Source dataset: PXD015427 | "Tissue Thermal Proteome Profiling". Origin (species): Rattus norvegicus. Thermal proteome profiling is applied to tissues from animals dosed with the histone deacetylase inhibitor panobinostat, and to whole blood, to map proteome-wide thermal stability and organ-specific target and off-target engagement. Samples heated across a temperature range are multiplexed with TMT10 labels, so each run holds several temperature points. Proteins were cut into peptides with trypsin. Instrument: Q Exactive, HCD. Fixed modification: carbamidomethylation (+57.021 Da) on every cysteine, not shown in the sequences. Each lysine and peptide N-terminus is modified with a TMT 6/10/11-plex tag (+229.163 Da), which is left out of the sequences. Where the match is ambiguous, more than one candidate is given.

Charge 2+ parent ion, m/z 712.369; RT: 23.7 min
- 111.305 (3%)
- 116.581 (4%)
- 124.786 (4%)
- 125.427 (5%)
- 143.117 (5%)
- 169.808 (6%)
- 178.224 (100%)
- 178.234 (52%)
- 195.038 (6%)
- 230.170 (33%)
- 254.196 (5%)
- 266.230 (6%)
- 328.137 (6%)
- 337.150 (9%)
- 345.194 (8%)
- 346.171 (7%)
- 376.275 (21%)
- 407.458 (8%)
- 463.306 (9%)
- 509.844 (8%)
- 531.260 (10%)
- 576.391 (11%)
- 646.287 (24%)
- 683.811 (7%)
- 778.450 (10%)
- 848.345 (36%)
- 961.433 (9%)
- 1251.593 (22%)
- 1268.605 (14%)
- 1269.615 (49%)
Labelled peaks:
848.35	b6
230.17	intact tag
646.29	b4
376.28	y1
576.39	y3
778.45	y5
531.26	b3
463.31	y2
961.43	b7
345.19	b1
Peptide matches:
- DGEDSDLSK [firm]
Mods: only the fixed ones
Theoretical neutral mass: 1422.7244 Da
Matched intensity: 34%
Protein: MICAL-like protein 1 (Micall1, D3ZQL6)
Organism: Rattus norvegicus
Residues whose order the peaks leave open: G2-E3, S5-D6